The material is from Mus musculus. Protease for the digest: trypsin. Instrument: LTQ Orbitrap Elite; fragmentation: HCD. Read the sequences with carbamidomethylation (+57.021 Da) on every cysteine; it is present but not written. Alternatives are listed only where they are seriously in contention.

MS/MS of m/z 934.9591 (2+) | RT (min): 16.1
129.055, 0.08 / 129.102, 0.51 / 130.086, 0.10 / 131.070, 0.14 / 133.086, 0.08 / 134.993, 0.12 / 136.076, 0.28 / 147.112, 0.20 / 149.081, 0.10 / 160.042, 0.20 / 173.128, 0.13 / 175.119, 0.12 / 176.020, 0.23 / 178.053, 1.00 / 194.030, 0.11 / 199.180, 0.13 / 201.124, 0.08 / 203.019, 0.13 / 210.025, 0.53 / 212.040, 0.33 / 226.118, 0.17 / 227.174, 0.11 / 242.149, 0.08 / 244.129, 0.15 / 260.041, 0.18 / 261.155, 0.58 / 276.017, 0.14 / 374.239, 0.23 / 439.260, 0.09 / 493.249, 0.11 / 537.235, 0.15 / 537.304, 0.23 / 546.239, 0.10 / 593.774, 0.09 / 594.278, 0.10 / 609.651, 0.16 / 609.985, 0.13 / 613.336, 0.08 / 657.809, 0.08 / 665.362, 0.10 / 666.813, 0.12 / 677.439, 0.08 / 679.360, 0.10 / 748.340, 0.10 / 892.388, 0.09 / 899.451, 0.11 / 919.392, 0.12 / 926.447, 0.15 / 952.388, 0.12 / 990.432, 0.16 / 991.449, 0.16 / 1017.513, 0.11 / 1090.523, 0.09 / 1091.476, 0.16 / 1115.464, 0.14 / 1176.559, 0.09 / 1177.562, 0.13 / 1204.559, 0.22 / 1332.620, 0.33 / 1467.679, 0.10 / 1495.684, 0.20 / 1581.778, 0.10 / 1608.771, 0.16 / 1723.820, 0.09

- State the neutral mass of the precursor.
  By the relation M = (m/z − 1.00728) × 2, M is 1867.904 Da.

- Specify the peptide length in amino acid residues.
  It contains 16 residues.

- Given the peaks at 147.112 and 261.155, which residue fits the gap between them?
  Observed 114.043, residue mass 114.043, matched to asparagine (N).

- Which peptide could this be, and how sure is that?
  1. TVGRECSEATLQYLNK [0.99]

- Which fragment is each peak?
  147.112 [y1], 261.155 [y2], 374.239 [y3], 537.304 [y4], 665.362 [y5], 201.124 [b2], 919.392 [b8], 990.432 [b9], 1091.476 [b10], 546.239 [b10^2], 1204.559 [b11], 1332.620 [b12], 666.813 [b12^2], 1495.684 [b13], 748.340 [b13^2], 1608.771 [b14], 129.102 [y1-H2O], 130.086 [y1-NH3], 244.129 [y2-NH3], 537.235 [b10-H2O^2], 593.774 [b11-H2O^2], 657.809 [b12-H2O^2], 173.128 [a2], 1176.559 [a11], 1467.679 [a13], 926.447 [precursor-NH3^2], 136.076 [immonium Y], 594.278 [b11-H2O^2 M+1], 1177.562 [a11 M+1]

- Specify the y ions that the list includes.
  y1, y2, y3, y4 and y5.

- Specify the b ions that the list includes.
  b2, b8, b9, b10, b11, b12, b13 and b14.